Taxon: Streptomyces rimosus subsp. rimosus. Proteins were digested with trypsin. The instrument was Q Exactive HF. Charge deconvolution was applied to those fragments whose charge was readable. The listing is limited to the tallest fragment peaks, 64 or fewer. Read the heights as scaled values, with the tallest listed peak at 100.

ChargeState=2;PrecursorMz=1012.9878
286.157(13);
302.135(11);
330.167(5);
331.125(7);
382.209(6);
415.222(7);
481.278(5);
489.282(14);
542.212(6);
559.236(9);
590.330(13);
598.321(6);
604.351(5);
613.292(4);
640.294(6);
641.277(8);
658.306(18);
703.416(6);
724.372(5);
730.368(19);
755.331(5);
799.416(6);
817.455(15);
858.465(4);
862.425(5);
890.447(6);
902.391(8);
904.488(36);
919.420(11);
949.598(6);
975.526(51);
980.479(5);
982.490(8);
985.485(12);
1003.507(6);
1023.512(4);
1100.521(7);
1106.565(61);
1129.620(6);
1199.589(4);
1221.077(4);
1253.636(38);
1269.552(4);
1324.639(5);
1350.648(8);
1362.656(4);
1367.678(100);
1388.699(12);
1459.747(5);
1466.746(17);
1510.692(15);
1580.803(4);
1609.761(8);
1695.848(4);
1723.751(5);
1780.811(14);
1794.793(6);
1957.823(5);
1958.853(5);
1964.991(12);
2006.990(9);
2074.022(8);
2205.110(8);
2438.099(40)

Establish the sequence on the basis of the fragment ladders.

Precursor neutral mass is 2023.961 Da (m/z 1012.9878, charge state 2+).

We read the y series from the C-terminus, starting from water plus a proton (19.018):
y? 489.282: +470.264 = unidentified residues
y? 590.330: +101.048 = T
y? 703.416: +113.086 = L/I
y? 817.455: +114.039 = N
y? 904.488: +87.033 = S
y? 975.526: +71.038 = A
y? 1106.565: +131.039 = M
y? 1253.636: +147.071 = F
y? 1367.678: +114.042 = N
y? 1466.746: +99.068 = V
y? 1580.803: +114.057 = N
Beyond the last y ion, up to the whole peptide (MH+): 444.17 = unidentified residues

Here is the b series, read from the N-terminus and starting from a proton (1.007):
b? 330.167: +329.160 = unidentified residues
b? 559.236: +229.069 = a gap that may be D + N (this step gives no order)
b? 658.306: +99.070 = V
b? 919.420: +261.114 = a gap that may be F + N (this step gives no order)

Given the precursor mass, the b ion at 330.167 and the y ion at 1580.803 break bonds that are 115.01 apart: D

These singly charged ions give only part of the sequence: [329.160 Da]DNVNFMASNLT[470.264 Da]. Mass does not tell L from I, so L stands for either.

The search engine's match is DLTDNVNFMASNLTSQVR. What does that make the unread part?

329.160 Da is DLT, whose residues add up to 329.159.
470.264 Da is SQVR, whose residues add up to 470.260.
Its calculated mass is 2023.963 Da, and the precursor gives 2023.961.

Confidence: very strong
Ion assignments:
y4	489.282
y5	590.330
y6	703.416
y7	817.455
y8	904.488
y9	975.526
y10	1106.565
y11	1253.636
y12	1367.678
y13	1466.746
y14	1580.803
b3	330.167
b5	559.236
b6	658.306
b8	919.420
y12-NH3	1350.648
b5-NH3	542.212
b6-H2O	640.294
b6-NH3	641.277
b7-NH3	755.331
b8-NH3	902.391
internal TDN	331.125